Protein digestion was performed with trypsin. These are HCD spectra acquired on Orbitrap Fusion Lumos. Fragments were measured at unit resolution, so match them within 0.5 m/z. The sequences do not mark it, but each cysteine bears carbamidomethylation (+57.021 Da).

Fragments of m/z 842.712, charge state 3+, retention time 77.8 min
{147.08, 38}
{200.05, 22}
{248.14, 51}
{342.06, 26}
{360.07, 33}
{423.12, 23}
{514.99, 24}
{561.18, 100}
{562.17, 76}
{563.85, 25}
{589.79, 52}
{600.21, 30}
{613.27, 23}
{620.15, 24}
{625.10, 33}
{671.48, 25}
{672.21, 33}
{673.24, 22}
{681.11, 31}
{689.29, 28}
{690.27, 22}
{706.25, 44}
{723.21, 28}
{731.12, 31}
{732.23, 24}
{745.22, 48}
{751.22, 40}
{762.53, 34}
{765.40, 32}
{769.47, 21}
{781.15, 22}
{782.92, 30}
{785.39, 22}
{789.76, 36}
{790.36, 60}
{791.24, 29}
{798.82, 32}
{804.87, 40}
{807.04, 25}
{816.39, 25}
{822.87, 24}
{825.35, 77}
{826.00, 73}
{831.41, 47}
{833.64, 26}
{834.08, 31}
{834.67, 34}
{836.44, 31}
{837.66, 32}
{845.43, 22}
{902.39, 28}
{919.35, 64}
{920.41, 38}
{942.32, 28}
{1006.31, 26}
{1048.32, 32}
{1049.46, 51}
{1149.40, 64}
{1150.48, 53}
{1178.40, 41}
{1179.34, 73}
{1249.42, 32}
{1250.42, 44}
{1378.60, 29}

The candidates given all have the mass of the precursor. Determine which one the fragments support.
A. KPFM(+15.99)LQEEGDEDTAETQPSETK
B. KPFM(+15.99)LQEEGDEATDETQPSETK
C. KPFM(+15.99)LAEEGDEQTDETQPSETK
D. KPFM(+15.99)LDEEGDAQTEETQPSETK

KPFM(+15.99)LDEEGDAQTEETQPSETK, option D. Per candidate, the matched b and y ions number 6 for A, 6 for B, 8 for C and 15 for D.

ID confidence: 0.99
Peak labels:
147.08: y1
248.14: y2
561.18: y5
589.79: b10(2+)
625.10: b11(2+)
689.29: y6
723.21: y13-18(2+)
790.36: y7
791.24: y7 13C
816.39: y15-18(2+)
825.35: y15(2+)
902.39: y8-17
919.35: y8
920.41: y8 13C
1006.31: b8
1048.32: y9
1149.40: y10
1150.48: y10 13C
1178.40: b10
1249.42: b11